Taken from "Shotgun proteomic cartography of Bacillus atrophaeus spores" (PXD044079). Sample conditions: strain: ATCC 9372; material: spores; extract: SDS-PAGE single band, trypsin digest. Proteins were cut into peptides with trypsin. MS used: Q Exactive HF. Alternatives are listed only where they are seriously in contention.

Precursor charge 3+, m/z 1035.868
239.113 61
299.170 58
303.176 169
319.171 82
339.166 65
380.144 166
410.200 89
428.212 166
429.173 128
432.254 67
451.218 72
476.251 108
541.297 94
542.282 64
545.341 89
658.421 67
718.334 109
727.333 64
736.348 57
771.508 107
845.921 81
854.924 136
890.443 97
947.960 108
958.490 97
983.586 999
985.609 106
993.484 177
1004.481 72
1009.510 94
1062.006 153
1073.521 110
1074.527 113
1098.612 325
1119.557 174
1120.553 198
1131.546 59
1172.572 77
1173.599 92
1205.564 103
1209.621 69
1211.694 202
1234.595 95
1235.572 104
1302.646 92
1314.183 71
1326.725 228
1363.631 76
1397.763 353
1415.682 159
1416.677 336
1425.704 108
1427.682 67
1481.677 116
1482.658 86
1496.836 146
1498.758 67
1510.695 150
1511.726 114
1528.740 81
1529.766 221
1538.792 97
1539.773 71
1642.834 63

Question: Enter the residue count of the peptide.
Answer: A total of 28 residues.

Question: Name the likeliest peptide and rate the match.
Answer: YTDVGSLKEPDFEKVADLDPDLIIISGR
Certainty: 0.99
Alternatives: none

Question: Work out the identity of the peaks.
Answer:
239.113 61 ?
299.170 58 ?
303.176 169 ?
319.171 82 y3
339.166 65 ?
380.144 166 b3
410.200 89 ?
428.212 166 ?
429.173 128 ?
432.254 67 y4
451.218 72 ?
476.251 108 ?
541.297 94 y10-17^2
542.282 64 ?
545.341 89 y5
658.421 67 y6
718.334 109 b7-18
727.333 64 ?
736.348 57 b7
771.508 107 y7
845.921 81 b15-18^2
854.924 136 b15^2
890.443 97 b16^2
947.960 108 b17^2
958.490 97 ?
983.586 999 y9
985.609 106 ?
993.484 177 b9
1004.481 72 ?
1009.510 94 ?
1062.006 153 b19^2
1073.521 110 b10-17
1074.527 113 b10-17+i
1098.612 325 y10
1119.557 174 ?
1120.553 198 ?
1131.546 59 ?
1172.572 77 ?
1173.599 92 ?
1205.564 103 b11
1209.621 69 ?
1211.694 202 y11
1234.595 95 ?
1235.572 104 ?
1302.646 92 ?
1314.183 71 y24^2
1326.725 228 y12
1363.631 76 ?
1397.763 353 y13
1415.682 159 ?
1416.677 336 ?
1425.704 108 ?
1427.682 67 ?
1481.677 116 b13
1482.658 86 ?
1496.836 146 y14
1498.758 67 ?
1510.695 150 ?
1511.726 114 ?
1528.740 81 ?
1529.766 221 ?
1538.792 97 ?
1539.773 71 ?
1642.834 63 ?

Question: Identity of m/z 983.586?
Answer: Peak at m/z 983.586, assigned y9: the last 9 residues (PDLIIISGR), charge 1+.

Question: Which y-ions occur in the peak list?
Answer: y3, y4, y5, y6, y7, y9, y10, y11, y12, y13, y14 and y24.